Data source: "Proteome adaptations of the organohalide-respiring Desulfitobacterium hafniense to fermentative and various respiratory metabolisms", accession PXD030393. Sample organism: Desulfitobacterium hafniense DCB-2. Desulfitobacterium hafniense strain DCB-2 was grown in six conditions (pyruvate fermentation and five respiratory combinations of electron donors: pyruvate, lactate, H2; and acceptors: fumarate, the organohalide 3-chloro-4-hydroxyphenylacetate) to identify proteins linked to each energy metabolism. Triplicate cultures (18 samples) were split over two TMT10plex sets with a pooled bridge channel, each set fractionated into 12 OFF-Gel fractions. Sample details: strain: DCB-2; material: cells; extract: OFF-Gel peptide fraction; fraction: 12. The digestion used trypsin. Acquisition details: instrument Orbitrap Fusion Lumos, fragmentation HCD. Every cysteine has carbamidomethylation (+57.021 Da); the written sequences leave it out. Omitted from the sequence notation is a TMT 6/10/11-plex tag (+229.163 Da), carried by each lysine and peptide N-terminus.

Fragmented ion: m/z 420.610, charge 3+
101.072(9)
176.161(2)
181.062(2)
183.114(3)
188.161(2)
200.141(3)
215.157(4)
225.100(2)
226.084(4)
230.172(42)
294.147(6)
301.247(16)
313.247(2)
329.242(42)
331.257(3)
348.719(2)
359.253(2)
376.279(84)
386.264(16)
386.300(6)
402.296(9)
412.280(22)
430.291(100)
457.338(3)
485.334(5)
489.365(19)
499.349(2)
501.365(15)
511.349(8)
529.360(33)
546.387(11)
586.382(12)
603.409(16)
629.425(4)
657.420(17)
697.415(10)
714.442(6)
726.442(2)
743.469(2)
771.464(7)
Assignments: 376.279 -> y1, 489.365 -> y2, 603.409 -> y3, 329.242 -> b1, 430.291 -> b2, 529.360 -> b3, 657.420 -> b4, 771.464 -> b5, 359.253 -> y1-NH3, 586.382 -> y3-NH3, 714.442 -> y4-NH3, 412.280 -> b2-H2O, 511.349 -> b3-H2O, 301.247 -> a1, 402.296 -> a2, 501.365 -> a3, 629.425 -> a4, 743.469 -> a5, 101.072 -> Q immonium, 230.172 -> tag ion
Sequence: VTVQNLK
Conf.: 99%
PTMs: only the fixed ones | Formula: C51[13C]8H104N12[15N]2O15 | Calculated monoisotopic mass: 1258.8015 Da | Backbone bonds with an ion: 6 of 6 | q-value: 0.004 | Source protein: Large ribosomal subunit protein uL3 (rplC, Q250N2) | Protein positions: 172-178 | Observed mass: 1258.808 Da